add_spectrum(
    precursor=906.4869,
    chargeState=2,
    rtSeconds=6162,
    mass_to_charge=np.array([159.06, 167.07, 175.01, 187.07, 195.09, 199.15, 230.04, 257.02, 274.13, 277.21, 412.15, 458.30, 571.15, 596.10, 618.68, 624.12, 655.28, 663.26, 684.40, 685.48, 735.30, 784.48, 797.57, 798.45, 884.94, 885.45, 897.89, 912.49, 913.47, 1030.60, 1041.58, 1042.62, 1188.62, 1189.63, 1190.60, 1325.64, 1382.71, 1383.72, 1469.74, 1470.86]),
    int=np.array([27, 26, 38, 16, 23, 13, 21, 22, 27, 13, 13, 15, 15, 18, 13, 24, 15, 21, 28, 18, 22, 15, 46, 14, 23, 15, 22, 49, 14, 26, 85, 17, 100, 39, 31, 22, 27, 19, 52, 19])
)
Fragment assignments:
m/z 175.01: y1 +R
m/z 274.13: y2 +V
m/z 458.30: y4 +AI
m/z 684.40: y6 +LL
m/z 797.57: y7 +L
m/z 912.49: y8 +D
m/z 1041.58: y9 +E
m/z 1188.62: y10 +F
m/z 1325.64: y11 +H
m/z 663.26: y11 2+
m/z 1382.71: y12 +G
m/z 1469.74: y13 +S
m/z 735.30: y13 2+
m/z 230.04: b2 +[+43.0058]-GE
m/z 624.12: b6
m/z 257.02: y2-NH3
m/z 412.15: b4-H2O
m/z 798.45: y7 isotope
m/z 913.47: y8 isotope
m/z 1042.62: y9 isotope
m/z 1189.63: y10 isotope
m/z 1383.72: y12 isotope
m/z 1470.86: y13 isotope
Sequence: [+43.0058]-GELSGHFEDLLLAIVR
Estimated confidence: moderate
Precursor neutral mass: 1810.959 Da

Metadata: The proteins were cleaved with trypsin. Fragmented using HCD. Fragment tolerance: 0.5 m/z.